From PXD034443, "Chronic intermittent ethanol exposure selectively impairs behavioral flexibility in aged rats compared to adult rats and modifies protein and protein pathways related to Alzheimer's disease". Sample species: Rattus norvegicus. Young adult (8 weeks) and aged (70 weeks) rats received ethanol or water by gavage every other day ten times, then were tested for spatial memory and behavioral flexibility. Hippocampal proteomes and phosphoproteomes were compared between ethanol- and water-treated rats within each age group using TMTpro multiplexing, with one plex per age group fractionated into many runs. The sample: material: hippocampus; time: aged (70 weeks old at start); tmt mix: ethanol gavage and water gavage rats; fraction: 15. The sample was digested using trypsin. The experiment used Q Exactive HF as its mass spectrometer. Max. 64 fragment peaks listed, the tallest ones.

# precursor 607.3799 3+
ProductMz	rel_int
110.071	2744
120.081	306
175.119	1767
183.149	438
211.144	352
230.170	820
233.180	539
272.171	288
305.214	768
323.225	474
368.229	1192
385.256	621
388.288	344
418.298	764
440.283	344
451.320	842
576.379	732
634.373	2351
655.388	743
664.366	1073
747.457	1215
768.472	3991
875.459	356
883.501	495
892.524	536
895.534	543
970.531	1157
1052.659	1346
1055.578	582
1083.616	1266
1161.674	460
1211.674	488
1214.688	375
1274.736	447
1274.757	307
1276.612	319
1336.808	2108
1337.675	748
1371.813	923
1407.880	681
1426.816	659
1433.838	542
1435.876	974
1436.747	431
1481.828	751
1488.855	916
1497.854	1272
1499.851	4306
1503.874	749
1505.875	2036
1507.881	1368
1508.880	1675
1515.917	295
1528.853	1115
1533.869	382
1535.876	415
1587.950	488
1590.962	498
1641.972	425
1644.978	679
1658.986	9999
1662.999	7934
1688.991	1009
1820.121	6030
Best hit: [+304.2071]-K[+304.2071]ISDLGGGVPLR (almost certain, 99%)
Modified residues: a TMTpro tag on the N-terminus and a TMTpro tag on K1; Theoretical neutral mass: 1819.1177 Da; Mass error: +0.1 ppm; Bond coverage: 8 of 11; Taxon: Rattus norvegicus; Termini: one end was not made by the enzyme; Order taken from the database: P10-L11
Peak identities: [(175.119, "y1"), (305.214, "whole tag"), (368.229, "y3-NH3"), (385.256, "y3"), (655.388, "y7"), (768.472, "y8"), (883.501, "y9"), (970.531, "y10"), (1052.659, "b4"), (1083.616, "y11"), (1336.808, "b8"), (1407.880, "a9"), (1435.876, "b9"), (1820.121, "precursor")]